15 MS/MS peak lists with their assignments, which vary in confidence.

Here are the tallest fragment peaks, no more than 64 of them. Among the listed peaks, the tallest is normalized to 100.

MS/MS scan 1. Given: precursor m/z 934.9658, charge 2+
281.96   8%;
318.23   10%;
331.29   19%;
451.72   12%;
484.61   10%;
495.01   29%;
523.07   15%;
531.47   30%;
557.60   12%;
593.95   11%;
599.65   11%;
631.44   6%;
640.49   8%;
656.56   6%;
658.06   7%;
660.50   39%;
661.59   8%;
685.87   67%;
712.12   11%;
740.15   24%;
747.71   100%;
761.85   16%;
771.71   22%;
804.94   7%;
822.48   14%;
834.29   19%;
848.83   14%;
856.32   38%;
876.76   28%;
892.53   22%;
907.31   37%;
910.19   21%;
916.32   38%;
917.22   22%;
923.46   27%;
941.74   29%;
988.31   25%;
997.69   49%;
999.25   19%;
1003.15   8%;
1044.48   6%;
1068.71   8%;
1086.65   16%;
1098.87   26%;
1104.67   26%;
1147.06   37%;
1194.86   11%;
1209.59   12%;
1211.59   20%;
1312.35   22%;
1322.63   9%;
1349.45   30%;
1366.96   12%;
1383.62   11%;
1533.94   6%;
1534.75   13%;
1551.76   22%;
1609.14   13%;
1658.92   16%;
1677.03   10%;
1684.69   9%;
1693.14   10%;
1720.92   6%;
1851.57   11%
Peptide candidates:
1. DSGIIATLTSYSENVE(+14.02)R, probability 90%
Annotation: [(318.23, "y2"), (531.47, "y4"), (557.60, "b6"), (640.49, "b7-H2O"), (660.50, "y5"), (661.59, "y5 iso1"), (740.15, "y13-H2O++"), (747.71, "y6"), (771.71, "b8"), (834.29, "y15++"), (892.53, "y7-H2O"), (941.74, "b10-H2O"), (997.69, "y8"), (1098.87, "y9"), (1104.67, "b11-H2O"), (1209.59, "b12"), (1211.59, "y10"), (1383.62, "y12"), (1533.94, "b15-H2O"), (1534.75, "b15-NH3"), (1551.76, "b15"), (1677.03, "b16-H2O")]

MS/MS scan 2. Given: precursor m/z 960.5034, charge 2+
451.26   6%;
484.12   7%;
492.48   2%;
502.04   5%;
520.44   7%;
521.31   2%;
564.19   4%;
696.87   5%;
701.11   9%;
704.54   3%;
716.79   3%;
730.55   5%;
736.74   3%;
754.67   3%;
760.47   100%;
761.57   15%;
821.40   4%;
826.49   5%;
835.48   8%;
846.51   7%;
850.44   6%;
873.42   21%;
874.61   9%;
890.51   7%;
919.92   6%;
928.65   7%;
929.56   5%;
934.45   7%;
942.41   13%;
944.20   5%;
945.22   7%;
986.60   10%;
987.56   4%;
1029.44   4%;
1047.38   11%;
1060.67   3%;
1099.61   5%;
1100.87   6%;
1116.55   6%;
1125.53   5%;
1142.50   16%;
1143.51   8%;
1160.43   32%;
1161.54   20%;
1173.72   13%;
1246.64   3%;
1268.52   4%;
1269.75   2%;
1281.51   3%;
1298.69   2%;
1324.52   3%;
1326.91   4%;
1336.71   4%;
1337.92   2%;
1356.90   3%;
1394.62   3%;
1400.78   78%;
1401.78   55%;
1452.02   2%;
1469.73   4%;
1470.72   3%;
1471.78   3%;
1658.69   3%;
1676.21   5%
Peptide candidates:
1. ITMSAPGM(+31.99)ILLPVIM(+15.99)ER, probability 30%
2. ITM(+31.99)SAPGMILLPVIM(+15.99)ER, probability 5%
The site of the modification is ambiguous.
Annotation, assuming the first: [(451.26, "y3"), (564.19, "y4"), (760.47, "y6"), (761.57, "y6 iso1"), (821.40, "b8"), (873.42, "y7"), (874.61, "y7 iso1"), (934.45, "b9"), (986.60, "y8"), (987.56, "y8 iso1"), (1029.44, "b10-H2O"), (1047.38, "b10"), (1099.61, "y9"), (1142.50, "b11-H2O"), (1143.51, "b11-H2O iso1"), (1160.43, "b11"), (1161.54, "b11 iso1"), (1356.90, "b13")]

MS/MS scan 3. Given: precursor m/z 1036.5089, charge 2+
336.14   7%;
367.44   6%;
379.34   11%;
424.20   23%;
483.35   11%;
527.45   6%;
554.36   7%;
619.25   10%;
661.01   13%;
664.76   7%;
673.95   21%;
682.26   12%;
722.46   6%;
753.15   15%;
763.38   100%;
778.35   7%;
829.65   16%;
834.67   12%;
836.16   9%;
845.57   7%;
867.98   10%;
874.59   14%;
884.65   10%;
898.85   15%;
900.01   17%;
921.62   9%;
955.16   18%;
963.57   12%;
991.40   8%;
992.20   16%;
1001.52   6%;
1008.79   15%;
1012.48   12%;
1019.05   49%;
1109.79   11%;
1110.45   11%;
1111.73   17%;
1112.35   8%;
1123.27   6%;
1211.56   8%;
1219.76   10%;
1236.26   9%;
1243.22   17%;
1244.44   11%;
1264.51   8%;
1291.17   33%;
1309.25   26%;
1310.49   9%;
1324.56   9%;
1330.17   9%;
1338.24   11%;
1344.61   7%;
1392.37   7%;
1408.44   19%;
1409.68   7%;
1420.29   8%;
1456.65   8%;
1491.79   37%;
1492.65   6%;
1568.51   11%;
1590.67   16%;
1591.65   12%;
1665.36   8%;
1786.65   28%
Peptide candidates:
1. VADPVVTFC(+47.98)ETVVETSSLK, probability 85%
Annotation: [(682.26, "b7"), (763.38, "y7"), (963.57, "y9"), (1408.44, "b13"), (1491.79, "y13"), (1492.65, "y13 iso1"), (1590.67, "y14"), (1591.65, "y14 iso1"), (1786.65, "y16")]

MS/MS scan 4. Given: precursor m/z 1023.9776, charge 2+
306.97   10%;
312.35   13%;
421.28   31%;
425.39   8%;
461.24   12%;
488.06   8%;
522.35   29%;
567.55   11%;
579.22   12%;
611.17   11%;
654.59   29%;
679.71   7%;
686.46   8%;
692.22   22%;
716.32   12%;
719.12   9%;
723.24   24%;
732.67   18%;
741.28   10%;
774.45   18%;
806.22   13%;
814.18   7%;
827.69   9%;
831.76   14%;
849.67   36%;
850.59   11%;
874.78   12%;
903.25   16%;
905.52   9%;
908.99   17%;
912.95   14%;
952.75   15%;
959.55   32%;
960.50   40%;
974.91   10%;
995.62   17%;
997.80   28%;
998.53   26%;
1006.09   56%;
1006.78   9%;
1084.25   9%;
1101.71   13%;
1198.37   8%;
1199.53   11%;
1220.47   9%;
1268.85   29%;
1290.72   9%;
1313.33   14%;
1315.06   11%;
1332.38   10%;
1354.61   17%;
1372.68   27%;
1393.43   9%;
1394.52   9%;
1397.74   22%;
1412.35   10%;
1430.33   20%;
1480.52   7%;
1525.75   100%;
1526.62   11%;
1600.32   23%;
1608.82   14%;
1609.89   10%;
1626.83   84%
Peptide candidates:
1. (+26.02)-AAQQAASSSGQGQQAQTPTGF, probability 40%
Annotation: [(421.28, "y4"), (425.39, "b4"), (522.35, "y5"), (849.67, "y8"), (850.59, "y8 iso1"), (959.55, "y9-H2O"), (960.50, "y9-NH3"), (995.62, "b11-H2O"), (1397.74, "b15"), (1525.75, "b16"), (1526.62, "b16 iso1"), (1608.82, "b17-H2O"), (1609.89, "b17-H2O iso1"), (1626.83, "b17")]

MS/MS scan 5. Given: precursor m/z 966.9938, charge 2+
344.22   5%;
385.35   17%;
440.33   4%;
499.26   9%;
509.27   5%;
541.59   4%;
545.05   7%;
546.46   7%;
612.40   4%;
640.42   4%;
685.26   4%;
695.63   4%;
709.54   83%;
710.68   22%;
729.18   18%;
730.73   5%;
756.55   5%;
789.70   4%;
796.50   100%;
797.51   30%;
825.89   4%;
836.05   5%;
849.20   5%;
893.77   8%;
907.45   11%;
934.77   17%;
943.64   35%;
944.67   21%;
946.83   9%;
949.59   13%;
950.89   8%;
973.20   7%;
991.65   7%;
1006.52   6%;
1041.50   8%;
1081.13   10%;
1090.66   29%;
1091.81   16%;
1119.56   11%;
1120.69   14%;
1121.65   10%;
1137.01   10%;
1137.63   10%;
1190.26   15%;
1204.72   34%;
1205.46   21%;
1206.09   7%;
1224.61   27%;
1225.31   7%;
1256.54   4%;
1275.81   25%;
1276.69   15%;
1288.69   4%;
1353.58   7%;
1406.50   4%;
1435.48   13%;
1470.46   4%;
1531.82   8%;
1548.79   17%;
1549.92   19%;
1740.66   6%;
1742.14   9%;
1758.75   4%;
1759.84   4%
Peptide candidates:
1. ATE(+14.02)NDIANFFSPLNPIR, probability 65%
2. ATEND(+14.02)IANFFSPLNPIR, probability 20%
The site of the modification is ambiguous.
Annotation, assuming the first: [(385.35, "y3"), (499.26, "y4"), (612.40, "y5"), (640.42, "b6-H2O"), (709.54, "y6"), (710.68, "y6 iso1"), (796.50, "y7"), (797.51, "y7 iso1"), (943.64, "y8"), (944.67, "y8 iso1"), (1090.66, "y9"), (1091.81, "y9 iso1"), (1119.56, "b10-H2O"), (1137.63, "b10"), (1204.72, "y10"), (1224.61, "b11"), (1275.81, "y11"), (1276.69, "y11 iso1"), (1531.82, "b14-NH3"), (1548.79, "b14"), (1549.92, "b14 iso1")]

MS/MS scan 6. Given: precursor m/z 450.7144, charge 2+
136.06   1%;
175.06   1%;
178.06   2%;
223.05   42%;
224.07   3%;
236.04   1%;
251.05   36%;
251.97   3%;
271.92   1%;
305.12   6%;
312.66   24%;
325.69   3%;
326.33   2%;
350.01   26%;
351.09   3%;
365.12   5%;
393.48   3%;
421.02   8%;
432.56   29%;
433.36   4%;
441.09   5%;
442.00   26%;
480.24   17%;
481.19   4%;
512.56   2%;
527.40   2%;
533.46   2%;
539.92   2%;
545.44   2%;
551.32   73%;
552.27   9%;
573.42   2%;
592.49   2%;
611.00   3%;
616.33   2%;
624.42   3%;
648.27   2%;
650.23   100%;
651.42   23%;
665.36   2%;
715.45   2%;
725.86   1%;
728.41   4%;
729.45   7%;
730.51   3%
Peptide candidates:
1. SYVAW(+3.99)DR, probability 90%
Annotation: [(223.05, "a2"), (251.05, "b2"), (325.69, "y5++"), (350.01, "b3"), (351.09, "b3 iso1"), (421.02, "b4"), (442.00, "precursor-H2O++"), (480.24, "y3"), (481.19, "y3 iso1"), (551.32, "y4"), (552.27, "y4 iso1"), (650.23, "y5"), (651.42, "y5 iso1")]

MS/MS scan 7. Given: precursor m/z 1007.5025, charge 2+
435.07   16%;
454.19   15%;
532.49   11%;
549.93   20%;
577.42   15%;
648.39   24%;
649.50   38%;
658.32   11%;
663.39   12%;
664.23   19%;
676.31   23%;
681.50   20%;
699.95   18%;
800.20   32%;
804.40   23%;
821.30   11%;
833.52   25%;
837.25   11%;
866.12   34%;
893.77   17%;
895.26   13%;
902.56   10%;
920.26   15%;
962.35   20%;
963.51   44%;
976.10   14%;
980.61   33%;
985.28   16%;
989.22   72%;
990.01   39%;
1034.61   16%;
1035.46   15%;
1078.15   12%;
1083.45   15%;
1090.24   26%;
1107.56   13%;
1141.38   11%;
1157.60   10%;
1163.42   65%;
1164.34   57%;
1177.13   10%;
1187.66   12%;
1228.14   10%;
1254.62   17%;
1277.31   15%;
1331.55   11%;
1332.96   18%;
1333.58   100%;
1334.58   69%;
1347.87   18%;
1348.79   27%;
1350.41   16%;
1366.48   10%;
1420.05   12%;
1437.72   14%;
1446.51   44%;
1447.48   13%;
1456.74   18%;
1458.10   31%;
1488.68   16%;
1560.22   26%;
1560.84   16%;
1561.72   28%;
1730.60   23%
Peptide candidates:
1. (+42.01)-LQGINLGLEDDGVADESVK, probability 60%
Annotation: [(454.19, "b4"), (577.42, "y5"), (648.39, "y6"), (663.39, "b6-H2O"), (664.23, "b6-NH3"), (681.50, "b6"), (804.40, "y8"), (833.52, "b8-H2O"), (866.12, "y17++"), (963.51, "b9-NH3"), (980.61, "b9"), (1034.61, "y10"), (1163.42, "y11"), (1164.34, "y11 iso1"), (1333.58, "y13"), (1334.58, "y13 iso1"), (1348.79, "b13-H2O"), (1366.48, "b13"), (1437.72, "b14"), (1446.51, "y14"), (1447.48, "y14 iso1"), (1560.84, "y15"), (1730.60, "y17")]

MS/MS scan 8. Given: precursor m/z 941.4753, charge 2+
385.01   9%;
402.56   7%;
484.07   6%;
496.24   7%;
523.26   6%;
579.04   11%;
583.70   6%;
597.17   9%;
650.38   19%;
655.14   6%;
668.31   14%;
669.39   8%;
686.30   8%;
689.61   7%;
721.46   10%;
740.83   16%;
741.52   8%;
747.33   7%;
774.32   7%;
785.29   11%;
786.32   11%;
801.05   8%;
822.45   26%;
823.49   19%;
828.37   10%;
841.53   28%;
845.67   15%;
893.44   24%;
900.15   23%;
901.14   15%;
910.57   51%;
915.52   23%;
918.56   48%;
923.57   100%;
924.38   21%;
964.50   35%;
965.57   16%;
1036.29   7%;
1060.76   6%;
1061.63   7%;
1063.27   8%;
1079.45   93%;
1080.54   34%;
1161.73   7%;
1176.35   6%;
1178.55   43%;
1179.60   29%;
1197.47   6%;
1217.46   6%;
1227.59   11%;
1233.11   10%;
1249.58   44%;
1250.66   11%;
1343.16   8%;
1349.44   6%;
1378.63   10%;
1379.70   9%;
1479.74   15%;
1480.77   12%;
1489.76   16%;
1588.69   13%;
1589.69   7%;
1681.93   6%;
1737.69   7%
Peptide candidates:
1. GE(+14.02)TTTEAVDAATAEKVFK, probability 90%
Annotation: [(385.01, "b4-H2O"), (650.38, "y5"), (686.30, "b7-H2O"), (721.46, "y6"), (740.83, "y14++"), (785.29, "b8-H2O"), (822.45, "y7"), (841.53, "y16++"), (893.44, "y8"), (918.56, "b9"), (964.50, "y9"), (965.57, "y9 iso1"), (1061.63, "y10-H2O"), (1079.45, "y10"), (1080.54, "y10 iso1"), (1178.55, "y11"), (1179.60, "y11 iso1"), (1249.58, "y12"), (1250.66, "y12 iso1"), (1378.63, "y13"), (1379.70, "y13 iso1"), (1479.74, "y14"), (1480.77, "y14 iso1"), (1489.76, "b15"), (1588.69, "b16"), (1589.69, "b16 iso1"), (1681.93, "y16")]

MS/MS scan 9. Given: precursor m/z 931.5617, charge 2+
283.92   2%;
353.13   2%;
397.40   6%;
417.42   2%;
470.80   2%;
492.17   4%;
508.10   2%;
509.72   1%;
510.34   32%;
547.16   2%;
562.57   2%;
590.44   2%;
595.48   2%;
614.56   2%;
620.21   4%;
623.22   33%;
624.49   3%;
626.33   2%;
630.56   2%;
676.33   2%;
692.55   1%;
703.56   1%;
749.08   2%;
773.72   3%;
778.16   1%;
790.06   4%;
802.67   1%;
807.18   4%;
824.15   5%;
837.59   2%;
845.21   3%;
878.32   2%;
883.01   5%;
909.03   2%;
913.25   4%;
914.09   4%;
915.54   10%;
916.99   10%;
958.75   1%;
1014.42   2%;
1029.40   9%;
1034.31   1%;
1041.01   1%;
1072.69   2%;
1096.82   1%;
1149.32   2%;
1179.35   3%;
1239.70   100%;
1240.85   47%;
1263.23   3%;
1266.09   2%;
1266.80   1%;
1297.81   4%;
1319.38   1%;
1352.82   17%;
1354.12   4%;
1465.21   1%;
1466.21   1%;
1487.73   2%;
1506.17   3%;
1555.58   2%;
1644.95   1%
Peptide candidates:
1. (+26.02)-EQLIIPQVPLFNILAK, probability 40%
Annotation: [(492.17, "b4-H2O"), (510.34, "b4"), (595.48, "a5"), (623.22, "b5"), (790.06, "y14++"), (915.54, "y8"), (1239.70, "y11"), (1240.85, "y11 iso1"), (1352.82, "y12"), (1644.95, "b14")]

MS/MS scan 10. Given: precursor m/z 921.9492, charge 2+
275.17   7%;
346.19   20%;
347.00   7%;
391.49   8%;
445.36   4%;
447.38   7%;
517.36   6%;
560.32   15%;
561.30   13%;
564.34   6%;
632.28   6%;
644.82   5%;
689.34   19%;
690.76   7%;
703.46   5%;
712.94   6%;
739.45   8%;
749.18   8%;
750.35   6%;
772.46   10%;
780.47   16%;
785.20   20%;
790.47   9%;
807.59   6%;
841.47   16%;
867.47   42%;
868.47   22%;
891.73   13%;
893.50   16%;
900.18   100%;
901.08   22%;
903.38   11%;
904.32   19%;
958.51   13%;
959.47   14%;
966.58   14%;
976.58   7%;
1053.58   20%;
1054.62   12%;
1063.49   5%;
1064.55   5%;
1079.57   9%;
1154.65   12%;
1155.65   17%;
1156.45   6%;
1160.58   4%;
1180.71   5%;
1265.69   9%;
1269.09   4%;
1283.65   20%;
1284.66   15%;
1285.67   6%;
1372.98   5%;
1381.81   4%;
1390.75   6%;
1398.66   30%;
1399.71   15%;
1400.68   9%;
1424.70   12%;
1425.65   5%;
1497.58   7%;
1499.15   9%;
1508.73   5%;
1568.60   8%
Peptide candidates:
1. (+26.02)-TFAVDETSVSGYIYHK, probability 85%
Annotation: [(275.17, "b2"), (346.19, "b3"), (445.36, "b4"), (447.38, "y3"), (560.32, "b5 or y4"), (689.34, "b6"), (772.46, "b7-H2O"), (780.47, "y6"), (785.20, "y14++"), (790.47, "b7"), (867.47, "y7"), (868.47, "y7 iso1"), (958.51, "b9-H2O"), (966.58, "y8"), (976.58, "b9"), (1053.58, "y9"), (1054.62, "y9 iso1"), (1063.49, "b10"), (1154.65, "y10"), (1265.69, "y11-H2O or b12-H2O"), (1283.65, "y11 or b12"), (1398.66, "y12"), (1399.71, "y12 iso1")]

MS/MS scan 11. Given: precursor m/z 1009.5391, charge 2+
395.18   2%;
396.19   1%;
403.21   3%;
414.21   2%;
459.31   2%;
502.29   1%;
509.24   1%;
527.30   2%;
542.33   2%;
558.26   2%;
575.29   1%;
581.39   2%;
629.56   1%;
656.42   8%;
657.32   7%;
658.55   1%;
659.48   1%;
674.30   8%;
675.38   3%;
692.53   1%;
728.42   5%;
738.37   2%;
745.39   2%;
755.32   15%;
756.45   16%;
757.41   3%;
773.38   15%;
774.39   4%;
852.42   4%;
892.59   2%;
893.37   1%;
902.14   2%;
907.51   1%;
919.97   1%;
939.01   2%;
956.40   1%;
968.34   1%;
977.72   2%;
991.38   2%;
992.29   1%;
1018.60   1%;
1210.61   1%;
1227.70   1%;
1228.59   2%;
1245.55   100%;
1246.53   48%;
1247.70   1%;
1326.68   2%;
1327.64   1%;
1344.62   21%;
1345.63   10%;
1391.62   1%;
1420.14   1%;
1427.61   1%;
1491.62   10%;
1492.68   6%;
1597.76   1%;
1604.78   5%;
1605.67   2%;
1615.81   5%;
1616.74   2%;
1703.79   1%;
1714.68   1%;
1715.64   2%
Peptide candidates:
1. NTVVLFVPQQEAW(+3.99)VVER, probability 90%
Annotation: [(403.21, "y3"), (414.21, "b4"), (656.42, "b6-H2O"), (755.32, "b7-H2O"), (756.45, "b7-NH3"), (757.41, "b7-NH3 iso1"), (773.38, "b7"), (774.39, "b7 iso1"), (1245.55, "y10"), (1246.53, "y10 iso1"), (1326.68, "b12"), (1344.62, "y11"), (1345.63, "y11 iso1"), (1491.62, "y12"), (1492.68, "y12 iso1"), (1604.78, "y13"), (1605.67, "y13 iso1"), (1615.81, "b14"), (1616.74, "b14 iso1")]

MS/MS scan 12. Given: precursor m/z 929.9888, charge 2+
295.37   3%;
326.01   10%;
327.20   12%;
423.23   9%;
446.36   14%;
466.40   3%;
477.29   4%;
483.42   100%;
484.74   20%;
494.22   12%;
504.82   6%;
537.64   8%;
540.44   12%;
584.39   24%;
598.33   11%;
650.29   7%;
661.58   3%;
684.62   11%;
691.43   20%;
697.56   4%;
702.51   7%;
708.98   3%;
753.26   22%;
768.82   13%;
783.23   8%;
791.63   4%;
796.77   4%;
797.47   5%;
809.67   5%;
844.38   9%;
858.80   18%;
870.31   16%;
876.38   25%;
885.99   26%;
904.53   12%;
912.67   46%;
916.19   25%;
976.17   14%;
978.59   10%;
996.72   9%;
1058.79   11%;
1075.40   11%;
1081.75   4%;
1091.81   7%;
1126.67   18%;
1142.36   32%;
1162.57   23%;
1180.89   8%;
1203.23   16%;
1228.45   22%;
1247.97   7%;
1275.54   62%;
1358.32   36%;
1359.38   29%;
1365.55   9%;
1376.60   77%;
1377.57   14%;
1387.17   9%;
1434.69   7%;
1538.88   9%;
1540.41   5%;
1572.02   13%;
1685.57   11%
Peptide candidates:
1. (+26.02)-FQIGDYLDIAITPPNR, probability 40%
Annotation: [(466.40, "y4-NH3"), (483.42, "y4"), (584.39, "y5"), (697.56, "y6"), (978.59, "b8 or y9-H2O"), (996.72, "y9"), (1162.57, "b10"), (1275.54, "b11"), (1376.60, "b12"), (1377.57, "b12 iso1")]

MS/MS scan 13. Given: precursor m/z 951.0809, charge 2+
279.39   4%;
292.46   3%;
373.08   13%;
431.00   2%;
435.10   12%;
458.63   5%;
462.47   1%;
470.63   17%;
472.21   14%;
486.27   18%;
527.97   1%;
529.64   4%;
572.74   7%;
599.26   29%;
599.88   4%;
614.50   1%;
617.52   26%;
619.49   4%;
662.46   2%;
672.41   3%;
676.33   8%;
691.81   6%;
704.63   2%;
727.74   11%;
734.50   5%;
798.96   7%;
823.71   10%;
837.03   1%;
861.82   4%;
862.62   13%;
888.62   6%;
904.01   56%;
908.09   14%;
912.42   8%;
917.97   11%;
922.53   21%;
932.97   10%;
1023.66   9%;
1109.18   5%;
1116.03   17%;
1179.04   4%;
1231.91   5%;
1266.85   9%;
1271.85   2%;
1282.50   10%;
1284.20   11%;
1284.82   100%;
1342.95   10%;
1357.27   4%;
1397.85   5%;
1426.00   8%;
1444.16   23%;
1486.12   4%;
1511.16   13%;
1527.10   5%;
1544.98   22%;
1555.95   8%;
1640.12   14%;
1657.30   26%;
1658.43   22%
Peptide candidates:
1. TAAFLIPLLVW(+3.99)ITTLPK, probability 85%
Annotation: [(458.63, "y4"), (486.27, "b5-H2O"), (617.52, "b6"), (672.41, "y6"), (862.62, "y7"), (1266.85, "y11-H2O"), (1284.82, "y11"), (1342.95, "b12"), (1397.85, "y12"), (1426.00, "b13-H2O"), (1444.16, "b13"), (1511.16, "y13"), (1527.10, "b14-H2O"), (1544.98, "b14"), (1640.12, "b15-H2O or y14-H2O")]

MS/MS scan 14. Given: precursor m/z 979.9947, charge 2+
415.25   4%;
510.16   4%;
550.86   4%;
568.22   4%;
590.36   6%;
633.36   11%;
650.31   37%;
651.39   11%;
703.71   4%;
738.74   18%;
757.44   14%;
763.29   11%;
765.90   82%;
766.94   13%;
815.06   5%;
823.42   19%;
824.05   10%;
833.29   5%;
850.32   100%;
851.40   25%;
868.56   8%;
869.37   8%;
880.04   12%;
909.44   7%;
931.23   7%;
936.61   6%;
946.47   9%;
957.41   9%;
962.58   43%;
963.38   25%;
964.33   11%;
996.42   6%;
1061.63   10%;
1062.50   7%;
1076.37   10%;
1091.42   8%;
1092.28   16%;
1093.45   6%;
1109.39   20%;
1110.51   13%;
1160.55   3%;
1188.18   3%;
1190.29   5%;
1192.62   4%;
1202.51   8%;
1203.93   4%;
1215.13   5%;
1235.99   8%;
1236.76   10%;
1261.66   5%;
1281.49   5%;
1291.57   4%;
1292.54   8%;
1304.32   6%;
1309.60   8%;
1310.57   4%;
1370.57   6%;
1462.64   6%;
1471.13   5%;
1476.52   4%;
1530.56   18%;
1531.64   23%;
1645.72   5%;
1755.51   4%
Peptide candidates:
1. VTIDPENNLISIW(+31.99)NNGK, probability 85%
Annotation: [(415.25, "y4-NH3"), (650.31, "y5"), (651.39, "y5 iso1"), (763.29, "y6"), (765.90, "y13++"), (823.42, "y14++"), (833.29, "y7-NH3"), (850.32, "y7"), (851.40, "y7 iso1"), (880.04, "y15++"), (946.47, "y8-NH3"), (996.42, "b9"), (1076.37, "y9"), (1091.42, "b10-H2O"), (1109.39, "b10"), (1110.51, "b10 iso1"), (1291.57, "b12-H2O"), (1292.54, "b12-NH3"), (1309.60, "b12"), (1310.57, "b12 iso1"), (1530.56, "y13"), (1645.72, "y14")]

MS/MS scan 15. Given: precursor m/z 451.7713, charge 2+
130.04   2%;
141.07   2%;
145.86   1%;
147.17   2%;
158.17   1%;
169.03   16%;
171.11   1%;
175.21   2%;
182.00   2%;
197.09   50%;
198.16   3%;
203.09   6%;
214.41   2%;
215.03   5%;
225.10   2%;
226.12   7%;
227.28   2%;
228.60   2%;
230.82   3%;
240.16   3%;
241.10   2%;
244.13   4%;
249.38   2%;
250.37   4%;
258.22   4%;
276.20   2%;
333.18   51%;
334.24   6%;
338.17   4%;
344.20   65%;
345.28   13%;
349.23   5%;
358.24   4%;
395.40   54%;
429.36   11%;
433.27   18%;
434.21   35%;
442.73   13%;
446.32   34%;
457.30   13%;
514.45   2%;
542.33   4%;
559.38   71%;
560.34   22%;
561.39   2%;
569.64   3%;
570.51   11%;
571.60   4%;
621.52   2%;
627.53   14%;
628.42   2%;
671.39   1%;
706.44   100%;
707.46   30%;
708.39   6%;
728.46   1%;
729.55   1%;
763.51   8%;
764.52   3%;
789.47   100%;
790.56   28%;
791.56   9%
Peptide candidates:
1. (+26.02)-LGFLLGEK, probability 85%
Annotation: [(147.17, "y1"), (169.03, "a2"), (197.09, "b2"), (258.22, "y2-H2O"), (276.20, "y2"), (333.18, "y3"), (344.20, "b3"), (429.36, "a4"), (442.73, "precursor-H2O++"), (446.32, "y4"), (457.30, "b4"), (559.38, "y5"), (560.34, "y5 iso1"), (570.51, "b5"), (571.60, "b5 iso1"), (627.53, "b6"), (628.42, "b6 iso1"), (706.44, "y6"), (707.46, "y6 iso1"), (763.51, "y7"), (764.52, "y7 iso1")]

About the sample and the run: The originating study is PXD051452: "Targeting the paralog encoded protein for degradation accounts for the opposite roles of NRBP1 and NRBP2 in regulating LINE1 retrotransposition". The sample was taken from Homo sapiens. The study asks how the paralogous pseudokinases NRBP1 and NRBP2 regulate LINE1 retrotransposition. Endogenous NRBP1/2 was immunoprecipitated from MCF-7 cells with an antibody recognising both proteins and compared with a normal rabbit IgG control, in three replicates, to define the interactome. Digest: trypsin. Low-resolution MS/MS; allow 0.5 m/z on fragment masses.